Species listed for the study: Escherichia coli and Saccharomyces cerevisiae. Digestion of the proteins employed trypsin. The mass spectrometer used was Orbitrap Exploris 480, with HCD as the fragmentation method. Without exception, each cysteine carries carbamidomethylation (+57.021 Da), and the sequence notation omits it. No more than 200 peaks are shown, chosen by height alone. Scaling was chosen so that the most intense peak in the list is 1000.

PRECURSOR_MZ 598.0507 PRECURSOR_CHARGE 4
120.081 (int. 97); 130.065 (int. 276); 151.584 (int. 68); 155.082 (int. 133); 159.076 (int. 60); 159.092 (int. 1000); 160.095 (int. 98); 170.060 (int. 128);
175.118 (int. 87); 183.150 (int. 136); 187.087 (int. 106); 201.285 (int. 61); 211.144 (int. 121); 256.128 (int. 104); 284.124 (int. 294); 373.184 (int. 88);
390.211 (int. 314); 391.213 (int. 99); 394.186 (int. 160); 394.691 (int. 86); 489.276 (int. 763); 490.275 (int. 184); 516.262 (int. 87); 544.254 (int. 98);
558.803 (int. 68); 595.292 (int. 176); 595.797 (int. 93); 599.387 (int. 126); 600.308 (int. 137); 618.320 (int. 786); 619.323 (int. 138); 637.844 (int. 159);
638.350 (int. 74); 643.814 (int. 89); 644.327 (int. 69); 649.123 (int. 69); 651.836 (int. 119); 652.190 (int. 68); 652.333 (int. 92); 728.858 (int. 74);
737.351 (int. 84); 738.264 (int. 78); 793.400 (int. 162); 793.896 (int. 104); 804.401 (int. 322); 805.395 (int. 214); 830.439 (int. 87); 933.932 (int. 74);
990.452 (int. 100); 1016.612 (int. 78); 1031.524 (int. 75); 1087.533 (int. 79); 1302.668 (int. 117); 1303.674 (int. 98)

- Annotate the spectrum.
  {"175.118": "y1", "390.211": "y3", "489.276": "y4", "618.320": "y5", "804.401": "y6", "990.452": "y8", "1087.533": "y9", "544.254": "y9^2", "159.076": "b2", "256.128": "b3", "738.264": "b7", "595.292": "b11^2", "1302.668": "b12", "651.836": "b12^2", "793.400": "b15^2", "373.184": "y3-NH3", "600.308": "y5-H2O", "394.186": "y6-NH3^2", "155.082": "internal PG", "183.150": "internal PI-CO", "211.144": "internal PI", "284.124": "internal PGE", "159.092": "immonium W", "160.095": "immonium W iso1", "391.213": "y3 iso1", "394.691": "y6-NH3^2 iso1", "490.275": "y4 iso1", "595.797": "b11^2 iso1", "619.323": "y5 iso1", "652.333": "b12^2 iso1", "793.896": "b15^2 iso1", "1303.674": "b12 iso1"}

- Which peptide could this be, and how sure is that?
    ASPHDDDKPILLPGEWEVNTR, 99%

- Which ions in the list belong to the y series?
  y1, y3, y4, y5, y6, y8 and y9.

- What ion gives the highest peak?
  The m/z 159.092 peak is immonium W, meaning the immonium ion of tryptophan.

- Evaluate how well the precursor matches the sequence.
  Theoretical m/z 598.0500; mass error +1.1 ppm.

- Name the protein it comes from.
  Hydroxycarboxylate dehydrogenase B (hcxB, P58409, Escherichia coli), residues 300 to 320; the same sequence is also encoded elsewhere (other genes: 1).